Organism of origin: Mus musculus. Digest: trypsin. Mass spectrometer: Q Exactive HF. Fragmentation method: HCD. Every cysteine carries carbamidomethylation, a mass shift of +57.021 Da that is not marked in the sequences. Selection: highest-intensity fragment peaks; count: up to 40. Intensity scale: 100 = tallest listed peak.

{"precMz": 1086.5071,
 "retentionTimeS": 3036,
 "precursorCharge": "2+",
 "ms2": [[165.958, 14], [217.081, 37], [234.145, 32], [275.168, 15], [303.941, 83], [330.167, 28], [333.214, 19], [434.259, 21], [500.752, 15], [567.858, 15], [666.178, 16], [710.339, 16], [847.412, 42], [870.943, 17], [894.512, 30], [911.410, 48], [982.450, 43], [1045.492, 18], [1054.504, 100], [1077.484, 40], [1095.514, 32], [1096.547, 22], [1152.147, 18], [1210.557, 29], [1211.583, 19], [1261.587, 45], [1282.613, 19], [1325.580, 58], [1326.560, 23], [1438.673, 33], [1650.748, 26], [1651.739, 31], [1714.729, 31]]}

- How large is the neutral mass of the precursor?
  2171.000 Da, found by subtracting 1.00728 from the m/z and multiplying the difference by 2.

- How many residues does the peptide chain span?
  Length: 19 residues.

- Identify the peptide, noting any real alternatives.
  SELKM[Oxidation]EIDDLASNM[Oxidation]ETVSK [very strong, 99%]

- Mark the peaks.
  217.081 b2+, 234.145 y2+, 330.167 b3+, 333.214 y3+, 434.259 y4+, 710.339 y6+, 847.412 b7+, 911.410 y8+, 982.450 y9+, 1054.504 parent-CH4SO++, 1077.484 b9+, 1095.514 y10+, 1210.557 y11+, 1261.587 b11+, 1325.580 y12+, 1438.673 y13+, 1650.748 y15-CH4SO+, 1651.739 y15-CH4SO+ isotope, 1714.729 y15+

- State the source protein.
  Myosin-4 (Myh4, Q5SX39), residues 1226 to 1244.

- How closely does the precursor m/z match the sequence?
  The theoretical value, m/z 1086.5060, yields a relative error of +1.0 ppm.

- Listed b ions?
  b2, b3, b7, b9 and b11.

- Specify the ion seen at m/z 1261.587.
  m/z 1261.587 = b11+; the first 11 residues (SELKMEIDDLA), charge 1+.